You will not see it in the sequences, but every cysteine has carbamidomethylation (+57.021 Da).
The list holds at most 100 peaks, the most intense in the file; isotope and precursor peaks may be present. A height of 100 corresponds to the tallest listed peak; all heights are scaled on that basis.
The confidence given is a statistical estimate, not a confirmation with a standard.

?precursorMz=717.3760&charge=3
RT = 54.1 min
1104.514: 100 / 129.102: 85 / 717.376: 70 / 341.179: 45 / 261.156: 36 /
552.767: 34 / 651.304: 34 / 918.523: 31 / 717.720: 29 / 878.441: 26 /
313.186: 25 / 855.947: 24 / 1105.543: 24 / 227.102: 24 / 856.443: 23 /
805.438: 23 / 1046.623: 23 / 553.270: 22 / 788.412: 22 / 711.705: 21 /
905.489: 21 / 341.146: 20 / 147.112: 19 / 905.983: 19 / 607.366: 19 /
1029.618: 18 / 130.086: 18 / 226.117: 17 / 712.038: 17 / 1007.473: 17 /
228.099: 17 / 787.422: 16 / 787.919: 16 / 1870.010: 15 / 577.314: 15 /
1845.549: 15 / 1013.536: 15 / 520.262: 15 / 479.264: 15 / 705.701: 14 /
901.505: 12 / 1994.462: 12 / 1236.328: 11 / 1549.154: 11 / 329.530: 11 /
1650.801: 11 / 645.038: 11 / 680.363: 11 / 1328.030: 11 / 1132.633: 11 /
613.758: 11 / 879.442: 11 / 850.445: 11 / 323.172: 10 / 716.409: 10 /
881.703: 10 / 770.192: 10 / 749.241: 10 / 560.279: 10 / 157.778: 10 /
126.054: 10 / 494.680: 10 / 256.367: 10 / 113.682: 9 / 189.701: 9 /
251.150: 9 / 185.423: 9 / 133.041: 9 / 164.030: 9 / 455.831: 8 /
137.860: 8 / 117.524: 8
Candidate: [Acetyl]-QGIVHLDLKPENIMCVNK - 0.99
PTMs: acetylation on the N-terminus
Formula: C93H156N26O28S2
Mass error: +1.8 ppm
Bond coverage: 13 of 17
Explained peaks:
129.102 y1-H2O
130.086 y1-NH3
147.112 y1
228.099 b2
251.150 int HL
261.156 y2
313.186 a3
323.172 b3-H2O
341.146 int PEN
341.179 b3
479.264 int HLDL
520.262 y4
552.767 y9(2+)
553.270 y9(2+) 13C
560.279 b5-NH3
577.314 b5
651.304 y5
711.705 parent-NH3(3+)
712.038 parent-NH3(3+) 13C
717.376 parent(3+)
787.422 y13(2+)
787.919 y13(2+) 13C
788.412 b7-NH3
805.438 b7
855.947 y14(2+)
856.443 y14(2+) 13C
878.441 y7
879.442 y7 13C
905.489 y15(2+)
905.983 y15(2+) 13C
918.523 b8
1007.473 y8
1046.623 b9
1104.514 y9

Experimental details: Sample organism: Homo sapiens. Digestion protease: trypsin. Fragmented using HCD.